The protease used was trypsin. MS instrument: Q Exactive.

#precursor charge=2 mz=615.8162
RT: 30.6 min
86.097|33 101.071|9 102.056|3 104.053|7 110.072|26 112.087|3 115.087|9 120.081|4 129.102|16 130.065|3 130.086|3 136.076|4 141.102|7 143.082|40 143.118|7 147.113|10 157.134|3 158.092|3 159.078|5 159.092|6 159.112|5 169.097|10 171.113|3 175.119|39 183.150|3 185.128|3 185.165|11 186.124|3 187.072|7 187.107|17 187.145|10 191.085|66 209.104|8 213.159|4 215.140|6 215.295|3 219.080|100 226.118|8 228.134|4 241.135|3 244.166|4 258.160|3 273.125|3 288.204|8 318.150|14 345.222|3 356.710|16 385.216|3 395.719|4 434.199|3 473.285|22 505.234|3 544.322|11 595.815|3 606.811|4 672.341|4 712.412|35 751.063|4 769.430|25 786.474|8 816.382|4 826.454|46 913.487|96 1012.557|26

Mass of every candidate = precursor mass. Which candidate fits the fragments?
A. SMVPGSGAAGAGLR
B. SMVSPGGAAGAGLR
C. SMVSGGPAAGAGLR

Candidate C. Matched b and y ion counts: 9 for A, 10 for B and 14 for C.

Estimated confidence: almost certain
Fragment assignments:
175.12  y1
288.20  y2
345.22  y3
473.29  y5
544.32  y6
712.41  y8
356.71  y8++
769.43  y9
385.22  y9++
826.45  y10
913.49  y11
1012.56  y12
219.08  b2
318.15  b3
158.09  y1-NH3
191.09  a2
606.81  prec-H2O++
115.09  internal-AA-CO
141.10  internal-PA-CO
143.08  internal-AA
143.12  internal-GL-CO
159.11  internal-VS-CO
169.10  internal-PA
171.11  internal-GL
187.11  internal-VS
226.12  internal-GPA
86.10  immonium L/I
104.05  immonium M
112.09  immonium R-NH3